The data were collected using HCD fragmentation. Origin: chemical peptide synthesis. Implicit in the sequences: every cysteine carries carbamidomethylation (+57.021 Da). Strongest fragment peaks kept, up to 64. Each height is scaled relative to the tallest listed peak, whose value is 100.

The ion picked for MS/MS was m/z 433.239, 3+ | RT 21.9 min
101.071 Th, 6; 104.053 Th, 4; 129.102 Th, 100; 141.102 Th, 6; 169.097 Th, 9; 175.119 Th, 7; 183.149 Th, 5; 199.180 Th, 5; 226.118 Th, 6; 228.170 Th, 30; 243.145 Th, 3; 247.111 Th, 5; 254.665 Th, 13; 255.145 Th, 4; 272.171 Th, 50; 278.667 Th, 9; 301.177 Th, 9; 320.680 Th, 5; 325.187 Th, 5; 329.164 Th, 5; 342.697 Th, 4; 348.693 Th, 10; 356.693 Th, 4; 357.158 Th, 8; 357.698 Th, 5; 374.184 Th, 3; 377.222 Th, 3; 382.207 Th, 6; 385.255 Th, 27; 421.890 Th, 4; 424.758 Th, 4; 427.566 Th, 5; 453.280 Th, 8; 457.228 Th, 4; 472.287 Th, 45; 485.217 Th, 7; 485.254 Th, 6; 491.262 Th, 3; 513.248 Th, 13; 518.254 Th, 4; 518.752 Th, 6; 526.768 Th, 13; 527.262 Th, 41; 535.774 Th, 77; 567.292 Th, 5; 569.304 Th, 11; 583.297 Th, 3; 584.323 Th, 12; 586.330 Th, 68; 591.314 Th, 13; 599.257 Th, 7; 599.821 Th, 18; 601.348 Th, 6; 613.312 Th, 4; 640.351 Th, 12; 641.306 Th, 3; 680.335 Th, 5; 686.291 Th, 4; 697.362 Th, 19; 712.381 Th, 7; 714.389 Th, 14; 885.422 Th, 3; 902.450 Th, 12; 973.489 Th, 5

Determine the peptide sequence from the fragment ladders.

From precursor m/z 433.239 and charge 3+, the neutral mass comes to 1296.695 Da.

The y series goes from the C-terminus, and its starting value is water plus a proton (19.018):
y1 175.119: +156.101 = R
y2 272.171: +97.052 = P
y3 385.255: +113.084 = L/I
y4 472.287: +87.032 = S
y5 586.330: +114.043 = N
y6 714.389: +128.059 = Q
y8 902.450: +188.061 = possibly G + M, or S + T
y9 973.489: +71.039 = A
The gap from the last y ion to the whole peptide (MH+) is 324.21, which corresponds to an open gap

b series from the N-terminal end, starting value H+ (1.007):
b2 228.170: +227.163 = possibly K + V
b ion 453.280: +225.110 = possibly P + Q
b ion 584.323: +131.043 = M
b ion 712.381: +128.058 = Q

Given the precursor mass, the b ion at 228.170 and the y ion at 973.489 break bonds that are 97.05 apart: P
Given the precursor mass, the b ion at 453.280 and the y ion at 902.450 break bonds that are 57.02 apart: G

The steps fix [227.163 Da]PAGMQNSLPR, where a mass stands for residues that they leave open. L = Leu or Ile.

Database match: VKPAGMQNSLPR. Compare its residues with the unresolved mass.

Gap 227.163 -> VK (227.163)
Whole peptide: calculated 1296.697 Da, measured 1296.695.

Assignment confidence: confident, 99%
Fragment matches: 101.071: imm Q | 104.053: imm M | 141.102: PA-CO internal | 169.097: PA internal | 175.119: y1 | 226.118: PAG internal | 228.170: b2 | 255.145: y2-NH3 | 272.171: y2 | 348.693: y6-H2O 2+ | 356.693: b7 2+ | 357.158: PAGM internal | 357.698: y6 2+ | 385.255: y3 | 427.566: prec-NH3 3+ | 453.280: b5 | 457.228: b9 2+ | 472.287: y4 | 485.217: PAGMQ internal | 526.768: y10-H2O 2+ | 527.262: y10-NH3 2+ | 535.774: y10 2+ | 567.292: b6-NH3 | 569.304: y5-NH3 | 584.323: b6 | 586.330: y5 | 599.257: PAGMQN internal | 599.821: y11 2+ | 697.362: y6-NH3 | 712.381: b7 | 714.389: y6 | 885.422: y8-NH3 | 902.450: y8 | 973.489: y9